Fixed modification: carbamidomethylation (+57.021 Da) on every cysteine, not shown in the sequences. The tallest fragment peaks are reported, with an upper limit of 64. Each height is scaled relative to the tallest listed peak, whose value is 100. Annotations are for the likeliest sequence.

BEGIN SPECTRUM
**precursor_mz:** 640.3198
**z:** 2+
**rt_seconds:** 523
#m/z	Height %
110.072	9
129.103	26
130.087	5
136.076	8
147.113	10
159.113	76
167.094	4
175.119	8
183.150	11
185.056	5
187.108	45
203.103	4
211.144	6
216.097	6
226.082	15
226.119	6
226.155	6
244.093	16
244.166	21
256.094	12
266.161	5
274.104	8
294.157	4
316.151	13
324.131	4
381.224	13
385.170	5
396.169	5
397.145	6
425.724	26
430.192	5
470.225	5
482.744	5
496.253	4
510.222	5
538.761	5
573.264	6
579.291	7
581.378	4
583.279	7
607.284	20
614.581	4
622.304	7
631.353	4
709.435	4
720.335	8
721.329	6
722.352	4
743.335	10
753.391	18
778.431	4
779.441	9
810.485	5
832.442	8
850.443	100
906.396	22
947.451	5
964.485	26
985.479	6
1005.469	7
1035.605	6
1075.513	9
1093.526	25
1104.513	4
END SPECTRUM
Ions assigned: 147.113 is y1 +K, 244.166 is y2 +P, 381.224 is y3 +H, 496.253 is y4 +D, 583.279 is y5 +S, 753.391 is y7 +LG, 850.443 is y8 +P, 425.724 is y8(2+), 964.485 is y9 +N, 482.744 is y9(2+), 1093.526 is y10 +E, 187.108 is b2 +SV, 316.151 is b3 +E, 430.192 is b4 +N, 129.103 is y1-H2O, 130.087 is y1-NH3, 226.155 is y2-H2O, 947.451 is y9-NH3, 1075.513 is y10-H2O, 510.222 is b5-NH3, 159.113 is a2, 183.150 is int(PL-CO), 211.144 is int(PL), 216.097 is int(EN-CO), 226.082 is int(EN-H2O), 244.093 is int(EN), 397.145 is int(GSDH), 470.225 is int(PLGSD), 607.284 is int(PLGSDH), 110.072 is immonium H
Best hit: SVENPLGSDHPK
Match probability: 99%
Modifications: none | Chemical formula: C54H86N16O20 | Monoisotopic mass: 1278.6204 Da | Precursor error: +3.6 ppm | Cleavages seen: 9 of 11 | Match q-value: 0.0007 | Protein match: Putative proline--tRNA ligase YHR020W (YHR020W, P38708) | Taxon: Saccharomyces cerevisiae | Measured neutral mass: 1278.625 Da

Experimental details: Taxon: Saccharomyces cerevisiae. Sample details: material: affinity-purified protein complexes from cell lysate; medium: YPD rich medium; time: grown to OD600 1.0; extract: anti-FLAG or IgG bead affinity purification, on-bead trypsin digest. Digestion was done with trypsin. The fragmentation method was HCD, and the measurements were made on Q Exactive HF.